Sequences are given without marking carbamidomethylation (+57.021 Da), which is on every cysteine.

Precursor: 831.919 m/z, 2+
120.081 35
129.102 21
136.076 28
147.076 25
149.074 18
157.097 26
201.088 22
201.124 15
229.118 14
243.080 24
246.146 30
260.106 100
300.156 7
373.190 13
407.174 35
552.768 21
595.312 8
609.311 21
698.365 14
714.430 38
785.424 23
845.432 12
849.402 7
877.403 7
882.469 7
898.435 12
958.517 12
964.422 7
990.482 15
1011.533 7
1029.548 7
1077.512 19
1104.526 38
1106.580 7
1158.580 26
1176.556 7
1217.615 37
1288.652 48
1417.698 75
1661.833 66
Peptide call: MQFLGYHLNIAEVGA, 0.99
Modifications: none; Theoretical neutral mass: 1661.8236 Da; Explained intensity: 68%; Bond coverage: 9 of 14; Protein: Vitellogenin (NEMVEDRAFT_v1g205229, A7S177); Organism: Nematostella vectensis; Neutral mass: 1661.823 Da
Peak annotations:
imm. F	120.081
int(VG-CO)	129.102
imm. Y	136.076
y2	147.076
int(VG)	157.097
int(AE)	201.088
int(EV-CO)	201.124
int(EV)	229.118
b2-NH3	243.080
y3	246.146
b2	260.106
int(AEV)	300.156
b3	407.174
b9(2+)	552.768
b10(2+)	609.311
a7	849.402
b7	877.403
b8	990.482
b9	1104.526
b10	1217.615
b11	1288.652
b12	1417.698

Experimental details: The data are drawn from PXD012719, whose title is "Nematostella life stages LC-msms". Source species: Nematostella vectensis. Peptides were produced with trypsin as the protease. The instrument was Q Exactive. The software merged each recognised isotope cluster into one peak at charge 1.